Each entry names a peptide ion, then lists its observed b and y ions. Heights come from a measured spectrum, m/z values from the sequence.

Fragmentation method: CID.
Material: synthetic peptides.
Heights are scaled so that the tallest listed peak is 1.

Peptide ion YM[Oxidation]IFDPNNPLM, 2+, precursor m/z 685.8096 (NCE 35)
263.142 [0.139] <y2>
311.106 [0.136] <b2>
360.195 [0.182] <y3>
424.190 [0.141] <b3>
474.238 [0.195] <y4>
571.258 [0.748] <b4>
783.338 [0.016] <b6>
800.361 [1.000] <y7>
947.429 [0.092] <y8>
1011.424 [0.241] <b8>
1060.513 [0.021] <y9>
1108.477 [0.072] <b9>
1207.549 [0.004] <y10>
1221.561 [0.093] <b10>

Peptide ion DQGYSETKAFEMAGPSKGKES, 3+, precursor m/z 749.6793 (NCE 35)
235.092 [0.017] <y2>
244.093 [0.158] <b2>
301.114 [0.164] <b3>
318.172 [0.103] <y6^2+>
363.187 [0.019] <y3>
366.698 [0.122] <y7^2+>
395.209 [0.217] <y8^2+>
420.209 [0.094] <y4>
430.727 [0.054] <y9^2+>
455.201 [0.014] <b8^2+>
464.178 [0.072] <b4>
490.720 [0.017] <b9^2+>
496.247 [0.186] <y10^2+>
548.304 [0.083] <y5>
551.210 [0.052] <b5>
560.769 [0.047] <y11^2+>
564.254 [0.039] <b10^2+>
628.775 [0.160] <b11^2+>
634.303 [0.128] <y12^2+>
635.336 [0.108] <y6>
680.252 [0.114] <b6>
694.295 [0.215] <b12^2+>
729.814 [0.102] <b13^2+>
732.389 [1.000] <y7>
758.325 [0.036] <b14^2+>
781.300 [0.065] <b7>
789.410 [0.698] <y8>
806.851 [0.019] <b15^2+>
848.914 [0.103] <y16^2+>
850.367 [0.066] <b16^2+>
860.447 [0.337] <y9>
909.395 [0.063] <b8>
914.415 [0.057] <b17^2+>
942.925 [0.098] <b18^2+>
980.432 [0.096] <b9>
991.488 [0.156] <y10>
1006.973 [0.715] <b19^2+>
1066.502 [0.016] <y20^2+>
1071.494 [0.047] <b20^2+>
1120.530 [0.061] <y11>
1127.500 [0.058] <b10>
1256.543 [0.127] <b11>
1267.599 [0.034] <y12>
1338.636 [0.026] <y13>
1387.583 [0.025] <b12>
1458.621 [0.034] <b13>
1515.642 [0.022] <b14>
1567.778 [0.001] <y15>
1696.821 [0.001] <y16>
1699.727 [0.001] <b16>

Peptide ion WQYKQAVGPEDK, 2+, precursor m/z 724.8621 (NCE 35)
262.140 [0.103] <y2>
315.145 [0.241] <b2>
322.666 [0.003] <y6^2+>
358.185 [0.002] <y7^2+>
391.182 [0.013] <y3>
403.203 [0.010] <b6^2+>
422.214 [0.003] <y8^2+>
478.208 [0.134] <b3>
481.248 [0.005] <b8^2+>
486.261 [0.014] <y9^2+>
488.235 [0.141] <y4>
545.257 [0.861] <y5>
567.793 [0.153] <y10^2+>
594.296 [0.011] <b10^2+>
606.303 [0.040] <b4>
631.822 [0.092] <y11^2+>
644.325 [0.284] <y6>
651.809 [0.053] <b11^2+>
715.362 [0.438] <y7>
734.362 [0.084] <b5>
805.399 [0.117] <b6>
843.421 [0.345] <y8>
904.468 [0.538] <b7>
961.489 [0.122] <b8>
971.516 [0.376] <y9>
1058.542 [0.008] <b9>
1134.579 [1.000] <y10>
1187.584 [0.152] <b10>
1262.638 [0.026] <y11>
1302.611 [0.140] <b11>

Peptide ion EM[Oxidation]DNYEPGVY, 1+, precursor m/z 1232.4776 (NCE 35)
392.112 [0.009] <b3>
435.224 [0.238] <y4>
506.155 [0.014] <b4>
564.266 [0.066] <y5>
669.218 [0.071] <b5>
727.330 [0.019] <y6>
798.261 [0.618] <b6>
841.373 [0.011] <y7>
895.314 [0.007] <b7>
952.335 [0.041] <b8>
956.400 [0.009] <y8>
1051.404 [1.000] <b9>
1103.435 [0.005] <y9>

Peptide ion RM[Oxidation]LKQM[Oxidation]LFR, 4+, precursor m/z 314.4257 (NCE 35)
152.576 [0.004] <b2^2+>
161.597 [0.016] <y2^2+>
175.119 [0.128] <y1>
182.446 [0.001] <b4^3+>
209.118 [0.008] <b3^2+>
218.139 [0.013] <y3^2+>
225.132 [0.012] <b5^3+>
273.165 [0.028] <b4^2+>
274.144 [0.561] <b6^3+>
280.158 [0.026] <y6^3+>
291.657 [0.023] <y4^2+>
304.144 [0.053] <b2>
322.187 [1.000] <y2>
337.194 [0.161] <b5^2+>
355.686 [0.086] <y5^2+>
360.861 [0.016] <b8^3+>
366.865 [0.012] <y8^3+>
410.712 [0.958] <b6^2+>
417.228 [0.047] <b3>
419.734 [0.062] <y6^2+>
435.271 [0.233] <y3>
467.254 [0.124] <b7^2+>
476.276 [0.040] <y7^2+>
540.788 [0.001] <b8^2+>
545.323 [0.103] <b4>
582.307 [0.001] <y4>

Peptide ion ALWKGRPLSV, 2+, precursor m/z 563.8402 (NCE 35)
185.128 [0.027] <b2>
205.118 [0.018] <y2>
278.666 [0.003] <b5^2+>
286.182 [0.002] <y5^2+>
318.202 [0.127] <y3>
356.716 [0.011] <b6^2+>
371.208 [0.070] <b3>
378.740 [0.063] <y7^2+>
405.243 [0.010] <b7^2+>
415.255 [0.071] <y4>
461.785 [0.078] <b8^2+>
471.780 [0.912] <y8^2+>
499.303 [0.015] <b4>
505.301 [0.148] <b9^2+>
528.322 [0.150] <y9^2+>
556.324 [0.004] <b5>
571.356 [0.031] <y5>
628.378 [1.000] <y6>
712.425 [0.120] <b6>
756.473 [0.420] <y7>
809.478 [0.004] <b7>
922.562 [0.019] <b8>
942.552 [0.158] <y8>
1009.594 [0.009] <b9>
1055.636 [0.001] <y9>

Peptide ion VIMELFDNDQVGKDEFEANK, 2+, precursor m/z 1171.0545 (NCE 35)
332.193 [0.024] <y3>
344.200 [0.012] <b3>
461.235 [0.101] <y4>
473.243 [0.127] <b4>
586.327 [0.152] <b5>
608.304 [0.221] <y5>
632.812 [0.011] <y11^2+>
690.326 [0.008] <y12^2+>
733.395 [0.162] <b6>
737.346 [0.303] <y6>
747.347 [0.066] <y13^2+>
804.860 [0.036] <y14^2+>
848.422 [0.206] <b7>
852.373 [0.370] <y7>
867.406 [0.028] <b15^2+>
878.395 [0.115] <y15^2+>
934.937 [0.249] <y16^2+>
940.940 [0.020] <b16^2+>
962.465 [0.076] <b8>
980.468 [0.136] <y8>
999.458 [0.183] <y17^2+>
1005.462 [0.062] <b17^2+>
1037.490 [1.000] <y9>
1040.980 [0.043] <b18^2+>
1064.978 [0.291] <y18^2+>
1077.492 [0.268] <b9>
1098.002 [0.053] <b19^2+>
1121.520 [0.092] <y19^2+>
1136.558 [0.293] <y10>
1205.551 [0.134] <b10>
1264.617 [0.309] <y11>
1304.619 [0.272] <b11>
1361.641 [0.078] <b12>
1379.644 [0.225] <y12>
1489.736 [0.027] <b13>
1493.687 [0.788] <y13>
1604.762 [0.327] <b14>
1608.714 [0.368] <y14>
1733.805 [0.184] <b15>
1755.782 [0.263] <y15>
1868.866 [0.068] <y16>
1880.874 [0.088] <b16>
1997.909 [0.015] <y17>

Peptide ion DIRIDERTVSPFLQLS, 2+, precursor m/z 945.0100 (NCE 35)
347.193 [0.002] <y3>
385.219 [0.013] <b3>
460.277 [0.002] <y4>
498.303 [0.129] <b4>
500.265 [0.002] <b8^2+>
549.799 [0.001] <b9^2+>
574.327 [0.001] <y10^2+>
593.315 [0.002] <b10^2+>
607.345 [0.001] <y5>
613.330 [0.161] <b5>
641.841 [0.002] <b11^2+>
696.362 [0.002] <y12^2+>
704.398 [0.018] <y6>
715.375 [0.008] <b12^2+>
742.373 [0.027] <b6>
752.904 [0.001] <y13^2+>
771.917 [0.022] <b13^2+>
791.430 [0.011] <y7>
830.954 [0.032] <y14^2+>
835.947 [0.087] <b14^2+>
887.497 [1.000] <y15^2+>
890.498 [0.007] <y8>
892.489 [0.060] <b15^2+>
898.474 [0.012] <b7>
991.546 [0.002] <y9>
999.522 [0.002] <b8>
1098.590 [0.011] <b9>
1147.647 [0.048] <y10>
1185.622 [0.003] <b10>
1276.690 [0.301] <y11>
1282.675 [0.001] <b11>
1391.717 [0.011] <y12>
1429.743 [0.002] <b12>
1504.801 [0.015] <y13>
1542.828 [0.002] <b13>
1660.902 [0.001] <y14>
1670.886 [0.001] <b14>

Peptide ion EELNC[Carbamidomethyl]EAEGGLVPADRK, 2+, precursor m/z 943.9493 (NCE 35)
303.214 [0.139] <y2>
372.177 [0.005] <b3>
418.241 [0.052] <y3>
428.256 [0.004] <y8^2+>
486.219 [0.015] <b4>
489.278 [0.007] <y4>
521.288 [0.005] <y10^2+>
556.807 [0.030] <y11^2+>
586.331 [1.000] <y5>
621.328 [0.008] <y12^2+>
646.250 [0.043] <b5>
685.399 [0.181] <y6>
701.343 [0.047] <y13^2+>
758.365 [0.075] <y14^2+>
775.293 [0.045] <b6>
798.483 [0.085] <y7>
814.907 [0.097] <y15^2+>
846.330 [0.039] <b7>
855.505 [0.079] <y8>
870.896 [0.023] <b16^2+>
879.428 [0.068] <y16^2+>
912.526 [0.403] <y9>
975.372 [0.047] <b8>
1032.394 [0.015] <b9>
1041.569 [0.072] <y10>
1089.415 [0.019] <b10>
1112.606 [0.115] <y11>
1202.499 [0.065] <b11>
1241.648 [0.035] <y12>
1301.568 [0.185] <b12>
1401.679 [0.040] <y13>
1469.658 [0.002] <b14>
1515.722 [0.027] <y14>
1584.685 [0.045] <b15>
1628.806 [0.005] <y15>
1740.786 [0.009] <b16>

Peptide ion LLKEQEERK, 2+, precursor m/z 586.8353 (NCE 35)
227.175 [0.153] <b2>
281.153 [0.016] <y4^2+>
303.214 [0.229] <y2>
345.182 [0.052] <y5^2+>
355.270 [0.096] <b3>
371.211 [0.045] <b6^2+>
409.704 [0.320] <y6^2+>
432.257 [0.221] <y3>
435.732 [0.021] <b7^2+>
473.751 [1.000] <y7^2+>
484.313 [0.321] <b4>
513.783 [0.286] <b8^2+>
530.293 [0.536] <y8^2+>
561.299 [0.319] <y4>
612.372 [0.202] <b5>
689.358 [0.358] <y5>
741.414 [0.188] <b6>
818.400 [0.626] <y6>
870.457 [0.190] <b7>
946.495 [0.322] <y7>
1026.558 [0.135] <b8>
1059.579 [0.035] <y8>

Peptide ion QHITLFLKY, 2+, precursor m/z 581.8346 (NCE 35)
182.081 [0.193] <y1>
266.125 [0.118] <b2>
297.174 [0.009] <b5^2+>
310.176 [0.345] <y2>
342.210 [0.010] <y5^2+>
370.708 [0.009] <b6^2+>
379.209 [0.127] <b3>
423.260 [0.265] <y3>
427.250 [0.013] <b7^2+>
449.276 [0.006] <y7^2+>
480.257 [0.044] <b4>
491.298 [1.000] <b8^2+>
517.805 [0.124] <y8^2+>
570.329 [0.375] <y4>
593.341 [0.042] <b5>
683.413 [0.218] <y5>
740.409 [0.112] <b6>
784.460 [0.564] <y6>
853.493 [0.521] <b7>
897.544 [0.523] <y7>
981.588 [0.123] <b8>
1034.603 [0.006] <y8>

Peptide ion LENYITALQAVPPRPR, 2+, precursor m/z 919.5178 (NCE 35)
272.172 [0.041] <y2>
357.177 [0.034] <b3>
428.273 [0.015] <y3>
460.775 [0.012] <y8^2+>
517.317 [0.015] <y9^2+>
520.240 [0.075] <b4>
525.326 [0.027] <y4>
552.835 [0.024] <y10^2+>
603.359 [0.075] <y11^2+>
622.378 [0.703] <y5>
633.324 [0.033] <b5>
659.901 [0.063] <y12^2+>
721.447 [0.122] <y6>
734.372 [0.016] <b6>
741.433 [0.103] <y13^2+>
792.484 [0.107] <y7>
798.454 [1.000] <y14^2+>
805.409 [0.057] <b7>
832.462 [0.009] <b15^2+>
862.976 [0.051] <y15^2+>
920.542 [0.003] <y8>
1033.626 [0.082] <y9>
1046.552 [0.035] <b9>
1104.664 [0.085] <y10>
1117.589 [0.135] <b10>
1205.711 [0.141] <y11>
1216.657 [0.063] <b11>
1313.710 [0.001] <b12>
1318.795 [0.038] <y12>
1481.859 [0.008] <y13>
1566.864 [0.093] <b14>
1595.902 [0.006] <y14>
1663.917 [0.026] <b15>